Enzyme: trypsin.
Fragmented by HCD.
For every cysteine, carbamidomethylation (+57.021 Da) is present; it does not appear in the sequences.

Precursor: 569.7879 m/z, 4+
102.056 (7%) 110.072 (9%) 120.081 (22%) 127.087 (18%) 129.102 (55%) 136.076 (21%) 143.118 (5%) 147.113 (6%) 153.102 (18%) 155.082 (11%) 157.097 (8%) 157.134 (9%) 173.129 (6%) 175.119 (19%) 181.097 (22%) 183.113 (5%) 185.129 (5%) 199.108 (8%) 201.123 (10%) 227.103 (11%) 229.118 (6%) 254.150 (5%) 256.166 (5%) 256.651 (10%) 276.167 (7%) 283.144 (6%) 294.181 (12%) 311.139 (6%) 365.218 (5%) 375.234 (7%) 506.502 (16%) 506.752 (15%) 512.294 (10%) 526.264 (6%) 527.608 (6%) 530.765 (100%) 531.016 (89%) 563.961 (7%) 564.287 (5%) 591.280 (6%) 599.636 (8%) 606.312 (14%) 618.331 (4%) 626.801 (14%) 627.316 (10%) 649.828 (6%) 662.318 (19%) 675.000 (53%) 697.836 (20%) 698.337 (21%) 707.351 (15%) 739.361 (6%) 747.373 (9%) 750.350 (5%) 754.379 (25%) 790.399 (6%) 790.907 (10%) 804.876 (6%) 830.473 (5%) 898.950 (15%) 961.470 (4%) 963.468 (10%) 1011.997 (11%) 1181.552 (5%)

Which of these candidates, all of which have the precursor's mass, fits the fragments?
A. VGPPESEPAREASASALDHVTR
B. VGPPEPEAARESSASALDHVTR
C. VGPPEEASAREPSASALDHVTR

VGPPESEPAREASASALDHVTR, listed as A. Number of matched b and y ions: 16 for A, 14 for B and 14 for C.

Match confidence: secure
Ion assignments:
102.056 imm. E
110.072 imm. H
129.102 a2
157.097 b2
175.119 y1
254.150 b3
256.651 y4++
276.167 y2
375.234 y3
506.502 y19++++
506.752 y19++++ M+1
512.294 y4
527.608 y15+++
530.765 y20++++
531.016 y20++++ M+1
599.636 y17+++
627.316 y5
675.000 y19+++
707.351 y20+++
790.907 y15++
898.950 y17++
963.468 y18++
1011.997 y19++